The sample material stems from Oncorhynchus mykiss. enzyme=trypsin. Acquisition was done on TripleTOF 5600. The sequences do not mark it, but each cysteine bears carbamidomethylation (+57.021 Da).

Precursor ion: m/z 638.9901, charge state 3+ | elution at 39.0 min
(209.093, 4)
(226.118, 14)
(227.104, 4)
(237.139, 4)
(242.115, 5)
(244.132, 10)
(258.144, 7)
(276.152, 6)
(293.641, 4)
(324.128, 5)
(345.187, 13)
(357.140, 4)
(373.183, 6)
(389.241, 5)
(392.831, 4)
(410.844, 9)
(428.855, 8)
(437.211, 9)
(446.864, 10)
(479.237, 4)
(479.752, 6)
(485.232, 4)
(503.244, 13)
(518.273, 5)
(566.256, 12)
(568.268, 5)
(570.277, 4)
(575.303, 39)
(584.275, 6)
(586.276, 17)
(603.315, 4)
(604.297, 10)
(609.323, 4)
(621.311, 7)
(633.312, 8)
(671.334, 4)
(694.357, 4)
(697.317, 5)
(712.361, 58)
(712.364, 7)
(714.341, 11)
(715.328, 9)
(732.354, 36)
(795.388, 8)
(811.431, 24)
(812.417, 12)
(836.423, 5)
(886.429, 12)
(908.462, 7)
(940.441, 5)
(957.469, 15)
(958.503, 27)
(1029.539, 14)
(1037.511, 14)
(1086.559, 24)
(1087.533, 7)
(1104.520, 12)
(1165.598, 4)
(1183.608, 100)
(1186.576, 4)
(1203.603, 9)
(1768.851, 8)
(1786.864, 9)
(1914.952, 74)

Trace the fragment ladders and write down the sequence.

The precursor at m/z 638.9901, charge 3+, has a neutral mass of 1913.948 Da.

Stepping through the y ions from the C-terminus, beginning from water plus a proton (19.018):
y2 276.152: +257.134 = a mass that would fit A + W, or E + K, or R + T
y3 389.241: +113.089 = L/I
y? 575.303: +186.062 = a mass that would fit W, or A + D, or E + G
y? 712.364: +137.061 = H
y? 811.431: +99.067 = V
y? 958.503: +147.072 = F
y? 1029.539: +71.036 = A
y? 1086.559: +57.020 = G
y? 1183.608: +97.049 = P
y? 1786.864: +603.256 = unidentified residues
End of the y ladder to MH+: 128.09 = K

The b ladder begins at 1.007 (a proton) and is read from the N-terminus:
b2 244.132: +243.125 = a mass that would fit D + K, or R + S
b? 503.244: +259.112 = a mass that would fit C(+57.02) + V, or M + Q
b? 604.297: +101.053 = T
b? 732.354: +128.057 = Q
b? 886.429: +154.075 = a mass that would fit G + P
b? 957.469: +71.040 = A
b? 1104.520: +147.051 = F
b? 1203.603: +99.083 = V
b? 1768.851: +565.248 = unidentified residues
From the last b ion up to MH+ less water: 128.09 = K

Joining the ladders at b 244.132 and y 1786.864: 115.03 = D
Joining the ladders at b 1768.851 and y 276.152: 129.04 = E

These singly charged ions give only part of the sequence: KD[259.112 Da]TQPGAFVH[186.062 Da]LEK. L = Leu or Ile.

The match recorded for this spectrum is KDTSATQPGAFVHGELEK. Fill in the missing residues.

259.112 = TSA (calculated 259.117)
186.062 = GE (calculated 186.064)
Calculated mass 1913.948 Da; observed 1913.948 Da.

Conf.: 99%
Ion assignments: 1183.608 is y11; 1914.952 is parent; 575.303 is y5; 732.354 is b7; 958.503 is y8; 811.431 is y7; 1086.559 is y10; 586.276 is b6-H2O; 957.469 is b10; 226.118 is b2-H2O; 1029.539 is y9; 503.244 is b5; 886.429 is b9; 1104.520 is b11; 714.341 is b7-H2O; 244.132 is b2; 604.297 is b6; 1203.603 is b12; 715.328 is b7-NH3; 1786.864 is y17; 633.312 is parent-NH3³⁺; 1768.851 is b17; 258.144 is y2-H2O; 712.364 is y6; 276.152 is y2; 479.752 is y8²⁺; 324.128 is internal HGE; 836.423 is y16²⁺; 940.441 is b10-NH3; 389.241 is y3; 1186.576 is b12-NH3; 485.232 is b5-H2O; 293.641 is b6-H2O²⁺; 1165.598 is y11-H2O; 694.357 is y6-H2O; 479.237 is b10²⁺; 227.104 is b2-NH3